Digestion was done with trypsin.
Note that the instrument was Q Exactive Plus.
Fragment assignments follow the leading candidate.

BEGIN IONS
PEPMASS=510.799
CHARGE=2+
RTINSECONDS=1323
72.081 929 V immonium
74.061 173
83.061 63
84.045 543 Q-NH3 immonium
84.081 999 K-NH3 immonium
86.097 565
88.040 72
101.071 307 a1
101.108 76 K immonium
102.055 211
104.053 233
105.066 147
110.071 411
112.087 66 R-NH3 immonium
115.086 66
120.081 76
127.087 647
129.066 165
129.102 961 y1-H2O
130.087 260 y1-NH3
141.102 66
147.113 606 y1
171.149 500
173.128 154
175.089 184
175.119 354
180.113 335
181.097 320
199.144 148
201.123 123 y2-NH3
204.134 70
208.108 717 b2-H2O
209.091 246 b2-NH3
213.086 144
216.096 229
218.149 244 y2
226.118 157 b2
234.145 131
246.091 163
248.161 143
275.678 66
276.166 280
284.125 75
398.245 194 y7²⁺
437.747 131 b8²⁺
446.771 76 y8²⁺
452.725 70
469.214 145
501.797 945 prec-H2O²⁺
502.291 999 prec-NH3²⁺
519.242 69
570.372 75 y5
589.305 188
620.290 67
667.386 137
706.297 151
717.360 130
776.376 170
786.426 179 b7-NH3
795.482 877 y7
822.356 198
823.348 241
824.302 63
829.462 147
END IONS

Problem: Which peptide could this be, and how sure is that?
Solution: QPPQRPVAK (95%)

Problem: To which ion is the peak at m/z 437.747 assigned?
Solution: Ion b8²⁺ is the peak at m/z 437.747: the first 8 residues (QPPQRPVA), charge 2+.